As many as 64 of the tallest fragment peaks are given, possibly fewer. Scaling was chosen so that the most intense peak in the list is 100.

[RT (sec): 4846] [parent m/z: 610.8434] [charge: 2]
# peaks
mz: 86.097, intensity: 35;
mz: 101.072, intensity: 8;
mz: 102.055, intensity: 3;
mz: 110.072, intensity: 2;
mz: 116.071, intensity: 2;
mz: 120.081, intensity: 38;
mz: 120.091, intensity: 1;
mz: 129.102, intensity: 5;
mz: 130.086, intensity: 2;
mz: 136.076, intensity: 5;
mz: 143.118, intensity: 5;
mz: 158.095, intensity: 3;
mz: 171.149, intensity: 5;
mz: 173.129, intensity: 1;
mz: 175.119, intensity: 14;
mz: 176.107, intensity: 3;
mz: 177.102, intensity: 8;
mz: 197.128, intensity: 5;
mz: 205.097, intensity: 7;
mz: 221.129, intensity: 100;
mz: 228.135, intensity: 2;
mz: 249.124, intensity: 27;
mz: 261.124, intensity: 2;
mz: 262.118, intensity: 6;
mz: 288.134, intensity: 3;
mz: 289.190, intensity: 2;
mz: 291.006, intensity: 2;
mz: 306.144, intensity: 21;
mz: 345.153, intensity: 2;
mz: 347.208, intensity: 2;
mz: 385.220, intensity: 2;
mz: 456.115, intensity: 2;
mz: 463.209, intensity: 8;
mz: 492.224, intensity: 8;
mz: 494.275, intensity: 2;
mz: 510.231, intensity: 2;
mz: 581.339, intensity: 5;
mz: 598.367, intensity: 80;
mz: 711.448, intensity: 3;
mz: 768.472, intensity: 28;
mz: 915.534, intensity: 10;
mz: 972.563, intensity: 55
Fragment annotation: imm L/I = 86.097 | imm Q = 101.072 | imm F = 120.081 | y1-NH3+ = 158.095 | y1+ = 175.119 | int FG-CO = 177.102 | int PV = 197.128 | int FG = 205.097 | a2+ = 221.129 | int VQ = 228.135 | b2+ = 249.124 | int GFG = 262.118 | b3-H2O+ = 288.134 | b3+ = 306.144 | y3-NH3+ = 385.220 | b5-H2O+ = 492.224 | b5+ = 510.231 | y5-NH3+ = 581.339 | y5+ = 598.367 | y6+ = 711.448 | y7+ = 768.472 | y8+ = 915.534 | y9+ = 972.563
Best hit: TFGFGIPVVQR 0.99
Share of listed intensity explained: 89% | Order taken from the database: T1-F2, P7-Q10

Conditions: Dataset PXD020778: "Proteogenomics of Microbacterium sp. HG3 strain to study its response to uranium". Species sampled: Microbacterium sp. Sample conditions: strain: HG3. The digest was prepared with trypsin. Instrument: Q Exactive HF.